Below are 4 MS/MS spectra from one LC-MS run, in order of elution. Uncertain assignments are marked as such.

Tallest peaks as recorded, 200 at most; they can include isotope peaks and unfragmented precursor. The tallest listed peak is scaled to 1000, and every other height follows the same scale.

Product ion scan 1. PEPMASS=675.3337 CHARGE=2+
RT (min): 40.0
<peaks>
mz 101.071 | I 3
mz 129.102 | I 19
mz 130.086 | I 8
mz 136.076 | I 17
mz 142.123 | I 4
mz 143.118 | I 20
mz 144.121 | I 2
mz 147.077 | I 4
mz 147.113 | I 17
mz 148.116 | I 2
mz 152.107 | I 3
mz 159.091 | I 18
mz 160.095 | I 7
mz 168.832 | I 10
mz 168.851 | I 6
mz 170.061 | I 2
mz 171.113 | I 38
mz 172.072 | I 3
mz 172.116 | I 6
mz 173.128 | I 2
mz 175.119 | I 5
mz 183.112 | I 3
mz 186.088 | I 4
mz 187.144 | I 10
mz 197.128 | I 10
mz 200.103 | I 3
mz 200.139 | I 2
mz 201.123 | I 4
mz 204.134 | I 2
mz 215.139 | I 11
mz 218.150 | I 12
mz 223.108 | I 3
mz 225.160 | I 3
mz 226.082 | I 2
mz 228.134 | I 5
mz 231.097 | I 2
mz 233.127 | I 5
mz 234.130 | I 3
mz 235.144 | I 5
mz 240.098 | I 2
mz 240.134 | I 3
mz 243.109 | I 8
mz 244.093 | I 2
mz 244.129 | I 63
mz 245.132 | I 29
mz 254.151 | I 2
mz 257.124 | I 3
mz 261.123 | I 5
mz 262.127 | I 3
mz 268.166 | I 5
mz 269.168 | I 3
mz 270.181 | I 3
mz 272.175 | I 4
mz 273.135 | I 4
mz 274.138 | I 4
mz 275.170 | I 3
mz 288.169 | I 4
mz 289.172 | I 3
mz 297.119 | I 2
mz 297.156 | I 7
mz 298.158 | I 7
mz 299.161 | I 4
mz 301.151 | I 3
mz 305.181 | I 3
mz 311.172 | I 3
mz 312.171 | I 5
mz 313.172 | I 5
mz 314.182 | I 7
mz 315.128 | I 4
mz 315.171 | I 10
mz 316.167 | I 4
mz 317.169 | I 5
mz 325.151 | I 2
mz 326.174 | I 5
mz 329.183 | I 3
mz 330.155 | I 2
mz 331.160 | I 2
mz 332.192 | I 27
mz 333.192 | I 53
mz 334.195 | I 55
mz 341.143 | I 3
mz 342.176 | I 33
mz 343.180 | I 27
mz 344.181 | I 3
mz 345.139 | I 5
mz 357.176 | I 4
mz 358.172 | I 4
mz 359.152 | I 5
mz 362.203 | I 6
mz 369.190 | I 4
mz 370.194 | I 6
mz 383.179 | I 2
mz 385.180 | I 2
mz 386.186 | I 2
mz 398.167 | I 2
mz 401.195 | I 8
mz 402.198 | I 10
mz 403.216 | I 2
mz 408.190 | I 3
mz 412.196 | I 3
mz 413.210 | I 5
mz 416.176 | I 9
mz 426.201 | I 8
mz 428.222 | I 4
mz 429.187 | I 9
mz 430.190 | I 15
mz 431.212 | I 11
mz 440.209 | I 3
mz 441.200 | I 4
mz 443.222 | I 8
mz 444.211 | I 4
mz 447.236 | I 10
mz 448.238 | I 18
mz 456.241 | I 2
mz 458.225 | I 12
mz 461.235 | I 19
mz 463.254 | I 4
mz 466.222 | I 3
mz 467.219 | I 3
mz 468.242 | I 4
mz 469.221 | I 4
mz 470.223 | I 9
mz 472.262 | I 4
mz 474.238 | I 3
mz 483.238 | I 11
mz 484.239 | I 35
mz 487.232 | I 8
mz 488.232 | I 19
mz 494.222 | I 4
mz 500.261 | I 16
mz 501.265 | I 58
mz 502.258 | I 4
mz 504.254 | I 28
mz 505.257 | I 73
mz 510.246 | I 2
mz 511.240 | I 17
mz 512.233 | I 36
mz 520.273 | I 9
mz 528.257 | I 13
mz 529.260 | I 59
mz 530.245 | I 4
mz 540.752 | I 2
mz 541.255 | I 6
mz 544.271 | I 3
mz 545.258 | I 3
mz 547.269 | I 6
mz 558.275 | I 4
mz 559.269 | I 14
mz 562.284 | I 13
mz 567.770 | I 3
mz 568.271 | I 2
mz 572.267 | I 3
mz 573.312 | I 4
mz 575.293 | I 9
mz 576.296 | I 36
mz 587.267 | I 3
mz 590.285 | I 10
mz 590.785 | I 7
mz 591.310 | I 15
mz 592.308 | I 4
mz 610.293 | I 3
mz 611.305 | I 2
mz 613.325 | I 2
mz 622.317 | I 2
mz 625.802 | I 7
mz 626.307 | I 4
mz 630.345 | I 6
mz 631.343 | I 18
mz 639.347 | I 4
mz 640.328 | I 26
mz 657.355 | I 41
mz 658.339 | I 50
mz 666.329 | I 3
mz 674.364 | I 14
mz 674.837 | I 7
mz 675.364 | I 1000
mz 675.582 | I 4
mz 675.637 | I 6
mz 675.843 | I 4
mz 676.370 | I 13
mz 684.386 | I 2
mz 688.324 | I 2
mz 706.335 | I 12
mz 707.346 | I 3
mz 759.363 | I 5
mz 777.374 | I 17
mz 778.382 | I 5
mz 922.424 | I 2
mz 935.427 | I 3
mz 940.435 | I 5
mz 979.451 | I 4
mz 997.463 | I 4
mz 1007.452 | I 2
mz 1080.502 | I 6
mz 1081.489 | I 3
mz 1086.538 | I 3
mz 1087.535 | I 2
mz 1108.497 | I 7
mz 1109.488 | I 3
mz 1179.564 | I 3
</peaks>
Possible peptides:
1. VAVT[-18.0106]GYADAGTGSAK (40%)
2. another sequence or form (60%)
Labelled peaks: 147.113 is y1; 218.150 is y2; 305.181 is y3; 362.203 is y4; 463.254 is y5; 520.273 is y6; 591.310 is y7; 706.335 is y8; 777.374 is y9; 940.435 is y10; 997.463 is y11; 1080.502 is y12; 540.752 is y12++; 1179.564 is y13; 590.285 is y13++; 625.802 is y14++; 171.113 is b2; 270.181 is b3; 759.363 is b8; 129.102 is y1-H2O; 130.086 is y1-NH3; 200.139 is y2-H2O; 201.123 is y2-NH3; 502.258 is y6-H2O; 688.324 is y8-H2O; 922.424 is y10-H2O; 979.451 is y11-H2O; 143.118 is a2; 666.329 is precursor-H2O++; 136.076 is Imm-Y; 144.121 is a2 M+1; 148.116 is y1 M+1; 172.116 is b2 M+1; 590.785 is y13++ M+1; 592.308 is y7 M+1; 626.307 is y14++ M+1; 778.382 is y9 M+1

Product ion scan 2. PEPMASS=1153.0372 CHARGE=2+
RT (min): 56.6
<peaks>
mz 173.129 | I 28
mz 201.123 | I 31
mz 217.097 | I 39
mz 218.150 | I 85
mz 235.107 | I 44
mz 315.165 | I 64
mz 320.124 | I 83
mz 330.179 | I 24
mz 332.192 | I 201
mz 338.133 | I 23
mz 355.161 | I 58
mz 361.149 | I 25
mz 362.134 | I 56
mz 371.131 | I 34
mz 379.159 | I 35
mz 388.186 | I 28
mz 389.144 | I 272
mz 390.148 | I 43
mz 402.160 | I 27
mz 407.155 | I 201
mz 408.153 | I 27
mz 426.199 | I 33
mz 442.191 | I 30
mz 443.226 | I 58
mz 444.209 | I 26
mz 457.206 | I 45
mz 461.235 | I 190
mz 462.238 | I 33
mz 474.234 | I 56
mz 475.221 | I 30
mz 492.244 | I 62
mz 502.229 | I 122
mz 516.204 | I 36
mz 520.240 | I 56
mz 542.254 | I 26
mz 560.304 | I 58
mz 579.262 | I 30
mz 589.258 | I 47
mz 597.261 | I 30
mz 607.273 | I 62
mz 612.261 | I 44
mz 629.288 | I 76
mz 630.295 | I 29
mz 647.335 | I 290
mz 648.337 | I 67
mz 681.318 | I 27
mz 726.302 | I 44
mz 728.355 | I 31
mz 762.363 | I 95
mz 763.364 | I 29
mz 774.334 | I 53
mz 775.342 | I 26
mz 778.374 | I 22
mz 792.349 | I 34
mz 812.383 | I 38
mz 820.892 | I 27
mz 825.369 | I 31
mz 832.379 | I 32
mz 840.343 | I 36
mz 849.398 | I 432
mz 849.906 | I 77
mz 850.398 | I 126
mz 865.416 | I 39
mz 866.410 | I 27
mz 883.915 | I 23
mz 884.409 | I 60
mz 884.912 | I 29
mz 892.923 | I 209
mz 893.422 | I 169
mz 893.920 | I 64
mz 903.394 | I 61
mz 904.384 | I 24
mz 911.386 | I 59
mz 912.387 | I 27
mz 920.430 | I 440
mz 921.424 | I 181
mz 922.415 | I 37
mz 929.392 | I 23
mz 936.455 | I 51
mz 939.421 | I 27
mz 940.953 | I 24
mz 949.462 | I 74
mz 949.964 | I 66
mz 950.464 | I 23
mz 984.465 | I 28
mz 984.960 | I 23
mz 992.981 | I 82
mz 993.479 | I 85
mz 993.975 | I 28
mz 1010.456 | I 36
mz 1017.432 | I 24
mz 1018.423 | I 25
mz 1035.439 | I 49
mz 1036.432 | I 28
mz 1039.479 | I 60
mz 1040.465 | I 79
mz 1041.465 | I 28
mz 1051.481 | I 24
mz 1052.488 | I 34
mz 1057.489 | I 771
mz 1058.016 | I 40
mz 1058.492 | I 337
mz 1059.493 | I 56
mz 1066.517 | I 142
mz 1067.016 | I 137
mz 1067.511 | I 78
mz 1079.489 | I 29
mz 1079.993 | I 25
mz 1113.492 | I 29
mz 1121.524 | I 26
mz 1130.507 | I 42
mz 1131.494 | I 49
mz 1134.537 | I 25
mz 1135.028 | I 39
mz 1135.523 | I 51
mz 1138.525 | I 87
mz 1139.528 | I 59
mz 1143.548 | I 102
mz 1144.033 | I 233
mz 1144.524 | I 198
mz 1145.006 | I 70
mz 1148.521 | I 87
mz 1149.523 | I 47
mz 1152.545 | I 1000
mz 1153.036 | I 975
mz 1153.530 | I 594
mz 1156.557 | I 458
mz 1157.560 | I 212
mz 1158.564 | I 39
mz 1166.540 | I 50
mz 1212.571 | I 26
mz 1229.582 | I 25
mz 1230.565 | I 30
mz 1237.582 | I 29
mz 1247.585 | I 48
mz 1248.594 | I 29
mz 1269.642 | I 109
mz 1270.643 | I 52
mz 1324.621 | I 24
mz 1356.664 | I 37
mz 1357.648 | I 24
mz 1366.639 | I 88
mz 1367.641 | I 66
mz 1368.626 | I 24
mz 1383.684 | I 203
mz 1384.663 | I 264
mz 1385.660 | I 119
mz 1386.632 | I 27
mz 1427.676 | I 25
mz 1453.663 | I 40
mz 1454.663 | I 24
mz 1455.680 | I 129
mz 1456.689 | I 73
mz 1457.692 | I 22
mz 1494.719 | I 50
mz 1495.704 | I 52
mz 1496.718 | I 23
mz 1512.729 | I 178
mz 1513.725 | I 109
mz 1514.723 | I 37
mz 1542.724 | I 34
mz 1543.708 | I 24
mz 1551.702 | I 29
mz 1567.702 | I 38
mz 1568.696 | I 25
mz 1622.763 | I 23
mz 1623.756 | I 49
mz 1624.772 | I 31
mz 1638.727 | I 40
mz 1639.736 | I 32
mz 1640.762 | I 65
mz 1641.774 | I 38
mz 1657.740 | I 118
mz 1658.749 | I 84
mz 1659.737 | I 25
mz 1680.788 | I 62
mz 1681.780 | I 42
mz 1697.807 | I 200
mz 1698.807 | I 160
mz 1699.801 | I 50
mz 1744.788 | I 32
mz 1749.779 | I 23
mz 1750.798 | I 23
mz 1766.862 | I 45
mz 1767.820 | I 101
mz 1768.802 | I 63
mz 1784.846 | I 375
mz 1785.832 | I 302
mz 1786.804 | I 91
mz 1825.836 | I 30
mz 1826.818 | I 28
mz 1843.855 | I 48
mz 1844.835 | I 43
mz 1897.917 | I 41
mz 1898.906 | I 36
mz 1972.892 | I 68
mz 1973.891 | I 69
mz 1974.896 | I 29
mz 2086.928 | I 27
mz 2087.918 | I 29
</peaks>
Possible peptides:
1. GDFSISGQENIVHASDSVENAK selected as M+1 (99%)
Calculated monoisotopic mass: 2303.0666 Da
Bonds covered: 20 of 21
Protein: Nucleoside diphosphate kinase (PBR_1271, D8DTM0)
Position in protein: 103-124
Protein's organism: Segatella baroniae
Labelled peaks: 218.150 is y2; 332.192 is y3; 461.235 is y4; 560.304 is y5; 647.335 is y6; 762.363 is y7; 849.398 is y8; 920.430 is y9; 1057.489 is y10; 1156.557 is y11; 1269.642 is y12; 1383.684 is y13; 1512.729 is y14; 820.892 is y15++; 1697.807 is y16; 1784.846 is y17; 892.923 is y17++; 1897.917 is y18; 949.462 is y18++; 992.981 is y19++; 1066.517 is y20++; 320.124 is b3; 407.155 is b4; 520.240 is b5; 607.273 is b6; 792.349 is b8; 1035.439 is b10; 1148.521 is b11; 1247.585 is b12; 1384.663 is b13; 1455.680 is b14; 728.355 is b14++; 1542.724 is b15; 1657.740 is b16; 1744.788 is b17; 1843.855 is b18; 922.415 is b18++; 1972.892 is b19; 2086.928 is b20; 1079.489 is b21++; 201.123 is y2-NH3; 315.165 is y3-NH3; 443.226 is y4-H2O; 444.209 is y4-NH3; 832.379 is y8-NH3; 1039.479 is y10-H2O; 1040.465 is y10-NH3; 1494.719 is y14-H2O; 1495.704 is y14-NH3; 1622.763 is y15-H2O; 1623.756 is y15-NH3; 812.383 is y15-NH3++; 1680.788 is y16-NH3; 1767.820 is y17-NH3; 883.915 is y17-H2O++; 884.409 is y17-NH3++; 940.953 is y18-NH3++; 984.465 is y19-NH3++; 1058.016 is y20-NH3++; 389.144 is b4-H2O; 502.229 is b5-H2O; 589.258 is b6-H2O; 774.334 is b8-H2O; 903.394 is b9-H2O; 1017.432 is b10-H2O; 1018.423 is b10-NH3; 1130.507 is b11-H2O; 1131.494 is b11-NH3; 1229.582 is b12-H2O; 1230.565 is b12-NH3; 1366.639 is b13-H2O; 1825.836 is b18-H2O; 379.159 is a4; 492.244 is a5; 1514.723 is a15; 1143.548 is precursor-H2O++; 1144.033 is precursor-NH3++; 1152.545 is precursor++; 217.097 is int FS-H2O; 235.107 is int FS; 402.160 is int SGQE; 390.148 is b4-H2O M+1; 462.238 is y4 M+1; 648.337 is y6 M+1; 763.364 is y7 M+1; 775.342 is b8-H2O M+1; 850.398 is y8 M+1; 884.912 is y17-NH3++ M+1; 893.422 is y17++ M+1; 893.920 is y17++ M+2; 949.964 is y18++ M+1; 950.464 is y18++ M+2; 984.960 is y19-NH3++ M+1; 993.479 is y19++ M+1; 993.975 is y19++ M+2; 1041.465 is y10-NH3 M+1; 1058.492 is y10 M+1; 1059.493 is y10 M+2; 1067.016 is y20++ M+1; 1067.511 is y20++ M+2; 1079.993 is b21++ M+1; 1149.523 is b11 M+1; 1157.560 is y11 M+1; 1158.564 is y11 M+2; 1248.594 is b12 M+1; 1270.643 is y12 M+1; 1367.641 is b13-H2O M+1; 1385.660 is b13 M+1; 1456.689 is b14 M+1; 1457.692 is b14 M+2; 1496.718 is y14-NH3 M+1; 1513.725 is y14 M+1; 1624.772 is y15-NH3 M+1; 1658.749 is b16 M+1; 1681.780 is y16-NH3 M+1; 1698.807 is y16 M+1; 1699.801 is y16 M+2; 1898.906 is y18 M+1; 1973.891 is b19 M+1; 1974.896 is b19 M+2; 2087.918 is b20 M+1

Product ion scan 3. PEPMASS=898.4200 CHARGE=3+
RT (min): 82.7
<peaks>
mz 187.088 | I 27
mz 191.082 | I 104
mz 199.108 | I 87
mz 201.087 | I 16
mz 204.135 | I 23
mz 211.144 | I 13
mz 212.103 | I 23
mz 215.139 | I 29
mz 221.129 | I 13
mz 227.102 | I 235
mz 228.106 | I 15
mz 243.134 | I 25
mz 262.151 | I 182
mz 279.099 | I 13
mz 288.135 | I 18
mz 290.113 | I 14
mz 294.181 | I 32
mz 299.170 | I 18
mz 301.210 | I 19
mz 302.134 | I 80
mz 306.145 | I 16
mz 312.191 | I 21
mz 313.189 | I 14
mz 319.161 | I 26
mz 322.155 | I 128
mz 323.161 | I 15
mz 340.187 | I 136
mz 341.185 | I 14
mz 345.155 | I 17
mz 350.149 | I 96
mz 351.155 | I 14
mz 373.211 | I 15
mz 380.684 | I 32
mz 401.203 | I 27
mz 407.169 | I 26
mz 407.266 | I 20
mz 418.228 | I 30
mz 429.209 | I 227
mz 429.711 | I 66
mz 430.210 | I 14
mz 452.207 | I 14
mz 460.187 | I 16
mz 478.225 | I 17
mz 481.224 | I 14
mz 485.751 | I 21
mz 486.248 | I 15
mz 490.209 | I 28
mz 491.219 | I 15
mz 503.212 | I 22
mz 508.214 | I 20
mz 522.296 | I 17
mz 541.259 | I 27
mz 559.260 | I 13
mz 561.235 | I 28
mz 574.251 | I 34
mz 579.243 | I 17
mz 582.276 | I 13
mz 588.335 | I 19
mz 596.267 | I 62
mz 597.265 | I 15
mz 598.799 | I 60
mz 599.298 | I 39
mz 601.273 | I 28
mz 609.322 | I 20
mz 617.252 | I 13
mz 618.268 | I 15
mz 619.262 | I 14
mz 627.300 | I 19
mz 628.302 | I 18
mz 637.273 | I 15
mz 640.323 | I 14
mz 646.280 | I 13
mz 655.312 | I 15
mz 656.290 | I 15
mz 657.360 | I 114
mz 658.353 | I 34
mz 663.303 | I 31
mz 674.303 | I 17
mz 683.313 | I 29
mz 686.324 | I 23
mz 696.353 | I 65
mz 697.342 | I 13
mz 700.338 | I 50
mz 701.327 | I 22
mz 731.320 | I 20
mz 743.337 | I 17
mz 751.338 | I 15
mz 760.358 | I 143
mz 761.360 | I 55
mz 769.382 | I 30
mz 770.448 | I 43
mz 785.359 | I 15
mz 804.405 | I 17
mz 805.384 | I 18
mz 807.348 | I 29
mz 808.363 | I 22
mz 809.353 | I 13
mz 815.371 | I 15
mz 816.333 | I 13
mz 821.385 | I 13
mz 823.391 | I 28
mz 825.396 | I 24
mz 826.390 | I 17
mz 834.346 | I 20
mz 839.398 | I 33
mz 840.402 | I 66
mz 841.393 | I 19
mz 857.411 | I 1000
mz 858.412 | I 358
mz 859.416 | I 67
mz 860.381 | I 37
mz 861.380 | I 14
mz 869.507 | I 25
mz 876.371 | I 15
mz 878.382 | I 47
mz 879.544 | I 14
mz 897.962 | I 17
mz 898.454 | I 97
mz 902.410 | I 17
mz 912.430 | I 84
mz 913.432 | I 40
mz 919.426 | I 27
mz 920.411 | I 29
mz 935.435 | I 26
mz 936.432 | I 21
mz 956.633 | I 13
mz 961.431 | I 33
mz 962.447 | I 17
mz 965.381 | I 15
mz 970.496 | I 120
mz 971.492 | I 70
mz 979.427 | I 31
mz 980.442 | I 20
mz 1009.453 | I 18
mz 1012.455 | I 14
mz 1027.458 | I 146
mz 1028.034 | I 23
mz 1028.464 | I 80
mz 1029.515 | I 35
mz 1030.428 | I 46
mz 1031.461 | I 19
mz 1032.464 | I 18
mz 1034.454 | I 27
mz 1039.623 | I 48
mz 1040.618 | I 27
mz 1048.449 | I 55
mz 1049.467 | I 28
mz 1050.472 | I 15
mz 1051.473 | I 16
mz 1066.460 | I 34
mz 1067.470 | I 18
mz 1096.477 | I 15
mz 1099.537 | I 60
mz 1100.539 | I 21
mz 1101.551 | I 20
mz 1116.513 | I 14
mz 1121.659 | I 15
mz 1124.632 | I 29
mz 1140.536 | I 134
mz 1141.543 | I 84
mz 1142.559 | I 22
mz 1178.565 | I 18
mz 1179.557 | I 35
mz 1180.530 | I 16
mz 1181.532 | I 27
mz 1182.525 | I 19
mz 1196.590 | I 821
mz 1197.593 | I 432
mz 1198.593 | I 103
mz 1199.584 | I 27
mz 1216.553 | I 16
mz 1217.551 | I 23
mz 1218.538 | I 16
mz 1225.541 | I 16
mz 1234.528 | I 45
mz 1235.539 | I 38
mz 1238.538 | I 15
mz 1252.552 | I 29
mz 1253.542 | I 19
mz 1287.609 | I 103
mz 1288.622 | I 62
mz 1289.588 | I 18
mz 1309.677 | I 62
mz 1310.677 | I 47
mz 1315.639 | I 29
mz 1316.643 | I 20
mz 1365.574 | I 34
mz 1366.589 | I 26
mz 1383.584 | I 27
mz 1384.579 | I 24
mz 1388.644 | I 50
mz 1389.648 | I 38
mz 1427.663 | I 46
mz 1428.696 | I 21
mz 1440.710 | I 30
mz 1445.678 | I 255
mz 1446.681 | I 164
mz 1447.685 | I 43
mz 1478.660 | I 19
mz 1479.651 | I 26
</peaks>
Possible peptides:
1. TAEVSADGFTSWMLPELPPNATDSR selected as M+1 (99%)
Calculated monoisotopic mass: 2691.2486 Da
Bonds covered: 17 of 24
Protein: Uncharacterized protein (PBR_1468, D8DTI4)
Position in protein: 45-69
Protein's organism: Segatella baroniae
Labelled peaks: 262.151 is y2; 478.225 is y4; 663.303 is y6; 760.358 is y7; 380.684 is y7++; 857.411 is y8; 429.209 is y8++; 970.496 is y9; 485.751 is y9++; 1099.537 is y10; 1196.590 is y11; 598.799 is y11++; 1309.677 is y12; 1440.710 is y13; 302.134 is b3; 401.203 is b4; 674.303 is b7; 731.320 is b8; 878.382 is b9; 979.427 is b10; 1066.460 is b11; 1252.552 is b12; 1383.584 is b13; 646.280 is y6-NH3; 743.337 is y7-NH3; 839.398 is y8-H2O; 1179.557 is y11-NH3; 805.384 is y14-NH3++; 541.259 is b6-H2O; 656.290 is b7-H2O; 860.381 is b9-H2O; 961.431 is b10-H2O; 1048.449 is b11-H2O; 1234.528 is b12-H2O; 1365.574 is b13-H2O; 1478.660 is b14-H2O; 373.211 is a4; 199.108 is int PE-CO; 201.087 is int AE; 211.144 is int LP; 212.103 is int PN; 215.139 is int EL-CO; 227.102 is int PE; 243.134 is int EL; 288.135 is int GFT-H2O; 306.145 is int GFT; 340.187 is int LPE; 596.267 is int PPNATD; 228.106 is int PE M+1; 429.711 is y8++ M+1; 430.210 is y8++ M+2; 597.265 is int PPNATD M+1; 599.298 is y11++ M+1; 761.360 is y7 M+1; 840.402 is y8-H2O M+1; 858.412 is y8 M+1; 859.416 is y8 M+2; 861.380 is b9-H2O M+1; 971.492 is y9 M+1; 1067.470 is b11 M+1; 1100.539 is y10 M+1; 1101.551 is y10 M+2; 1197.593 is y11 M+1; 1198.593 is y11 M+2; 1235.539 is b12-H2O M+1; 1310.677 is y12 M+1; 1366.589 is b13-H2O M+1; 1384.579 is b13 M+1; 1479.651 is b14-H2O M+1

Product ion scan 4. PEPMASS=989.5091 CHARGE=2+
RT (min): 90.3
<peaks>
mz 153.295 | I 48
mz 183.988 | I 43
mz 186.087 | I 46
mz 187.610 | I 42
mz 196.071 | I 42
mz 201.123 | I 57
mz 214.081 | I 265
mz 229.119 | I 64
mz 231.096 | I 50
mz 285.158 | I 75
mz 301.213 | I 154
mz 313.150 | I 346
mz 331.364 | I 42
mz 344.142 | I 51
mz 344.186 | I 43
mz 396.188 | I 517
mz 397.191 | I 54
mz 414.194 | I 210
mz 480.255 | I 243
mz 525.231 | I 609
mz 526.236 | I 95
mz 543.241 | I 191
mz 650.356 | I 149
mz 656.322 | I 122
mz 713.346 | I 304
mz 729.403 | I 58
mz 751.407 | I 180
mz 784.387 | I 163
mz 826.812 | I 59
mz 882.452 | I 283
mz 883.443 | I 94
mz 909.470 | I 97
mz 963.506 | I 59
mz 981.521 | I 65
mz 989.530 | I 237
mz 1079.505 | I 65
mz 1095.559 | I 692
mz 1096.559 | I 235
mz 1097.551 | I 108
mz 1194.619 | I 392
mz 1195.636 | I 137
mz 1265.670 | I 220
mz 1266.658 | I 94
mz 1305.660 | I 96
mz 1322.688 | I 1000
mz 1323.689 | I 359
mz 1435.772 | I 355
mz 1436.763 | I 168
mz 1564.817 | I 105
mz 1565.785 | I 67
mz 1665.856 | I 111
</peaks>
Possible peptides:
1. [+27.9949]-GQVTELGAVNVMTGIFTGR (90%)
Calculated monoisotopic mass: 1976.9990 Da
Precursor error: +2.4 ppm
Bonds covered: 13 of 18
Protein: Phosphoenolpyruvate carboxykinase (ATP) (pckA, D8DZS4)
Position in protein: 44-62
Protein's organism: Segatella baroniae
Labelled peaks: 480.255 is y4; 650.356 is y6; 751.407 is y7; 882.452 is y8; 981.521 is y9; 1095.559 is y10; 1194.619 is y11; 1265.670 is y12; 1322.688 is y13; 1435.772 is y14; 1564.817 is y15; 1665.856 is y16; 214.081 is b2; 313.150 is b3; 414.194 is b4; 543.241 is b5; 656.322 is b6; 713.346 is b7; 784.387 is b8; 883.443 is b9; 963.506 is y9-H2O; 1305.660 is y13-NH3; 196.071 is b2-H2O; 396.188 is b4-H2O; 525.231 is b5-H2O; 186.087 is a2; 285.158 is a3; 201.123 is int VT; 231.096 is int TE; 397.191 is b4-H2O M+1; 526.236 is b5-H2O M+1; 1096.559 is y10 M+1; 1323.689 is y13 M+1; 1436.763 is y14 M+1

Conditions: Sampled organism(s): Segatella baroniae B14. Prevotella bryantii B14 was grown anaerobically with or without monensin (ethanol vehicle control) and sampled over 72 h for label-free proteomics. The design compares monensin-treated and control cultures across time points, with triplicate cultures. The peptides come from proteins digested with trypsin. Mass spectrometer: Q Exactive HF. Fragmentation method: HCD.